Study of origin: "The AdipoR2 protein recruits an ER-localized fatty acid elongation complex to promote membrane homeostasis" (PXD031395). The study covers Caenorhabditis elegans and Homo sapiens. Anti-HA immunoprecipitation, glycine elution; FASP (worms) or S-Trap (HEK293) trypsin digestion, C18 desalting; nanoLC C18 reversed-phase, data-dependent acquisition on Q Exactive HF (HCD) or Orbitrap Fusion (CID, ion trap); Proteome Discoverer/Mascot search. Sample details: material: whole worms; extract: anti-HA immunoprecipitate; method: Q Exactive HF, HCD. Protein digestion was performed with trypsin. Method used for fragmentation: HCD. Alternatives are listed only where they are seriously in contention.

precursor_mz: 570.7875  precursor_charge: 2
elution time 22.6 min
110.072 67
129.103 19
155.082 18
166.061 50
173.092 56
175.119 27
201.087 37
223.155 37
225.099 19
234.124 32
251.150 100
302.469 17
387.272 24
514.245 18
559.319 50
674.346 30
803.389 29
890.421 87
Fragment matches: 110.072 immonium H | 175.119 y(1)+ | 223.155 a(2)+ | 225.099 HS internal | 251.150 b(2)+ | 387.272 y(3)+ | 514.245 y(9)++ | 559.319 y(5)+ | 674.346 y(6)+ | 803.389 y(7)+ | 890.421 y(8)+
Ranked matches:
1. LHSEN(+0.98)GDLVR | 0.99
Modifications: deamidation on N5
Molecular formula: C47H77N15O18
Theoretical neutral mass: 1139.5571 Da
Precursor mass error: +2.9 ppm
Bonds covered: 7 of 9